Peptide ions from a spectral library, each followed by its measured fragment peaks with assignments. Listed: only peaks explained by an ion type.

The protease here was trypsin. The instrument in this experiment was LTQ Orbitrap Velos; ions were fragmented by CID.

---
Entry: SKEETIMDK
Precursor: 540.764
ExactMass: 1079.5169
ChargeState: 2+
msms:
  865.39: 1000  # y7
  736.35: 337  # y6
  531.76: 326  # precursor-H2O^2
  216.13: 280  # b2
  934.42: 213  # b8
  607.31: 176  # y5
  393.18: 152  # y3
  345.18: 148  # b3
  474.22: 95  # b4
  262.14: 94  # y2
  497.25: 93  # y8^2
  688.35: 89  # b6
  819.39: 88  # b7
  847.39: 75  # y7-H2O
  506.26: 64  # y4
  327.16: 60  # b3-H2O
Certainty: 0.99